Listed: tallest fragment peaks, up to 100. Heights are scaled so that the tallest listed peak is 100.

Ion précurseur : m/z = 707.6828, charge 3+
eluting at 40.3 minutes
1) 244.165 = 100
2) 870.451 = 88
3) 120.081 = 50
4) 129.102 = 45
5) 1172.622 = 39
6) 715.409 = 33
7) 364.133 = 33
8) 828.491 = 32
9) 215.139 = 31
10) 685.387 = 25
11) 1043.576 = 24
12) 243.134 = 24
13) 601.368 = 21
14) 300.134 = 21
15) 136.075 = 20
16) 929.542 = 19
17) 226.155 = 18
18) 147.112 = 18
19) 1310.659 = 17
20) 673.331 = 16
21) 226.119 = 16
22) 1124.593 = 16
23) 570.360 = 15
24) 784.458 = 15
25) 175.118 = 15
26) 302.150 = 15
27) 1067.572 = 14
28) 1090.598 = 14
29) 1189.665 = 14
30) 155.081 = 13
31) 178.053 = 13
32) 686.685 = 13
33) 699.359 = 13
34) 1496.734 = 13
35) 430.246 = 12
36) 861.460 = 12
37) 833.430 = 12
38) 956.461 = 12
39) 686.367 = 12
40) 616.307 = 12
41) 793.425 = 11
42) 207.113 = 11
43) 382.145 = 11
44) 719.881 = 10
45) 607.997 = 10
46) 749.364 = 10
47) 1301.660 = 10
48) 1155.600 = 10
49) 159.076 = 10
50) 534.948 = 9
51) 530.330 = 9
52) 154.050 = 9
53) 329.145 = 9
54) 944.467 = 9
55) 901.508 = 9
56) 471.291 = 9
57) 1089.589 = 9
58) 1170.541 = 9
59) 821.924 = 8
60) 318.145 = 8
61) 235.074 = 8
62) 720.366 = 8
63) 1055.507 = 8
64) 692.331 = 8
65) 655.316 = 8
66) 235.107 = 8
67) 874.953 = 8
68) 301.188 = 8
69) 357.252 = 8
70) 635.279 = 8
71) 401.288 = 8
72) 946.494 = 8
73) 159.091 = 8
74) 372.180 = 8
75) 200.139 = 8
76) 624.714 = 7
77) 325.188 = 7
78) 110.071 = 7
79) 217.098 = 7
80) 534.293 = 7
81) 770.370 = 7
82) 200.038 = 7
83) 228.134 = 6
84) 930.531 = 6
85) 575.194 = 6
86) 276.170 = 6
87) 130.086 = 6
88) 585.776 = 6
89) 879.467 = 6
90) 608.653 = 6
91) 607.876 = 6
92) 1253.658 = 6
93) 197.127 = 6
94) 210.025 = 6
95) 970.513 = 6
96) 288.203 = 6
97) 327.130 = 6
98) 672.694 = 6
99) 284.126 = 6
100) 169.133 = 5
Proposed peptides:
  FSM[Oxidation]PGFKGEGPE[Carbamidomethyl]VDVNLPK: probable, 90%
Calculated mass: 2120.0248 Da
Intensity explained: 44%
Bonds covered: 15 of 18
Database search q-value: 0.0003
Source protein: AHNAK nucleoprotein (Ahnak, E9Q616)
Ions assigned:
120.081	immonium F
129.102	y1-H2O
130.086	y1-NH3
147.112	y1
207.113	a2
217.098	b2-H2O
226.155	y2-H2O
235.107	b2
244.165	y2
284.126	internal EGP
302.150	internal PGF
318.145	b3-CH4SO
325.188	internal NLP
329.145	internal DVN
357.252	y3
364.133	b3-H2O
382.145	b3
430.246	internal PGFK
471.291	y4
534.293	y9^2
570.360	y5
616.307	internal PGFKGE
685.387	y6
719.881	y13^2
784.458	y7
821.924	y15^2
870.451	y16^2
970.513	y8
1067.572	y9
1124.593	y10
1310.659	y12

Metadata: Taxonomy: Mus musculus. Proteins were digested with trypsin. Fragmentation was carried out by HCD, with Orbitrap Eclipse as the instrument.